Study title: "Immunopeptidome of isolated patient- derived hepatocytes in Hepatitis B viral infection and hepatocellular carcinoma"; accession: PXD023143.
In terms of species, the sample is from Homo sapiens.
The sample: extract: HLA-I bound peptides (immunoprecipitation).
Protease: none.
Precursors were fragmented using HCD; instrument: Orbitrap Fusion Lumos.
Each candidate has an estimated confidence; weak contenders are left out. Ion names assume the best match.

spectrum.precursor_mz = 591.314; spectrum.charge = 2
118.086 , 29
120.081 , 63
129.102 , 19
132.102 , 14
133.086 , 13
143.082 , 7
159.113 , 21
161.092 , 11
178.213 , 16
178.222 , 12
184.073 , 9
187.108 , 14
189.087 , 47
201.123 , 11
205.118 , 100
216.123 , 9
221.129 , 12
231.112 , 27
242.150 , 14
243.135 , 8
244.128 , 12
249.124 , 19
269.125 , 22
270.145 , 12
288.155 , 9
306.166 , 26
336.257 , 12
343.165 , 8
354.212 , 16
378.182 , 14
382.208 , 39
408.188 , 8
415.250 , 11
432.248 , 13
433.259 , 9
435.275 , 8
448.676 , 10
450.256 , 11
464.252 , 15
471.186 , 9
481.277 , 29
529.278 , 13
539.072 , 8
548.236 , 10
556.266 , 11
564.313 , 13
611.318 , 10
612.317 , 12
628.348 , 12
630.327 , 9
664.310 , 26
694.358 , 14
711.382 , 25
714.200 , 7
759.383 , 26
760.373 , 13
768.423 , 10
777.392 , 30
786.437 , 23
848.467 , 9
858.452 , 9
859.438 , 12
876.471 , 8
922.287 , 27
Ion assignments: 118.086 [y1 +V], 205.118 [y2 +S], 306.166 [y3 +T], 786.437 [y8], 249.124 [b2 +FT], 664.310 [b6], 777.392 [b7 +L], 187.108 [y2-H2O], 288.155 [y3-H2O], 768.423 [y8-H2O], 231.112 [b2-H2O], 378.182 [b3-H2O], 759.383 [b7-H2O], 760.373 [b7-NH3], 858.452 [b8-H2O], 859.438 [b8-NH3], 221.129 [a2], 161.092 [int TS-CO], 189.087 [int TS], 201.123 [int VT], 269.125 [int PGN], 382.208 [int PGNL], 481.277 [int PGNLV], 120.081 [immonium F]
Candidate: FTFPGNLVTSV (secure)
Modified residues: none | Intensity explained: 56% | Bond coverage: 7 of 10 | Taxon: Homo sapiens